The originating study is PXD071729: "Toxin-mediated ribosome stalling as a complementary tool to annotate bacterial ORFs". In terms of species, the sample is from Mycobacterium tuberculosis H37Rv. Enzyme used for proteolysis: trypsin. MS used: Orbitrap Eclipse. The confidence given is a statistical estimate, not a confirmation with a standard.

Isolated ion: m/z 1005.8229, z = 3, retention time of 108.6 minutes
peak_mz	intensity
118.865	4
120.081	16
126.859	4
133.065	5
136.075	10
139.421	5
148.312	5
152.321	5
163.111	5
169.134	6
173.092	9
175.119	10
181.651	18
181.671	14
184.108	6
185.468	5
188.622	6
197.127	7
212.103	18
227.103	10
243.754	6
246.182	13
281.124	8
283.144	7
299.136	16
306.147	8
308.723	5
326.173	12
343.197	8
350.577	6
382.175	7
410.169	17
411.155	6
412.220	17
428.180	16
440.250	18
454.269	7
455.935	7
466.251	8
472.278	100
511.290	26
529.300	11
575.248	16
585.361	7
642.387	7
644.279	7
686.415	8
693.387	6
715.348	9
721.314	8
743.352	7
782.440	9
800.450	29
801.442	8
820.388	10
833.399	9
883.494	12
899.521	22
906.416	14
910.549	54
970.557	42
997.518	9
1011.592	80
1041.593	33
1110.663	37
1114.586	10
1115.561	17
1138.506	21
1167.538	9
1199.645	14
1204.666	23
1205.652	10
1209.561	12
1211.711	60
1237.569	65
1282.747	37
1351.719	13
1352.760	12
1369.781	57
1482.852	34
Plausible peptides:
- APYYPHDFFVPNSEFYAAVNTLPEVK (0.90)
PTMs: none
Calculated mass: 3014.4491 Da
Error: -0.7 ppm
Explained intensity: 40%
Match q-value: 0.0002
Residues whose order the peaks leave open: A1-F9, P11-E14, P23-E24, V25-K26
Peak labels: 120.081: imm(F) | 136.075: imm(Y) | 246.182: y2 | 281.124: internal-PNS-H2O | 299.136: internal-PNS | 306.147: internal-YAA | 326.173: internal-PEV | 382.175: internal-FYA | 410.169: internal-DFF | 428.180: internal-PNSE | 454.269: y4-H2O | 472.278: y4 | 575.248: internal-PNSEF | 585.361: y5 | 686.415: y6 | 743.352: internal-PHDFFV | 782.440: y7-H2O | 800.450: y7 | 899.521: y8 | 906.416: b15++ | 970.557: y9 | 1041.593: y10 | 1138.506: b9 | 1204.666: y11 | 1237.569: b10 | 1351.719: y12
Looks chimeric with: TAVASVLSATVTPAVVANALR, charge 2, m/z 1006.08; its peaks: 173.092: b2 | 175.119: y1 | 343.197: b4 | 529.300: b6 | 642.387: b7 | 910.549: y9 | 1011.592: y10 | 1110.663: y11 | 1211.711: y12 | 1282.747: y13 | 1369.781: y14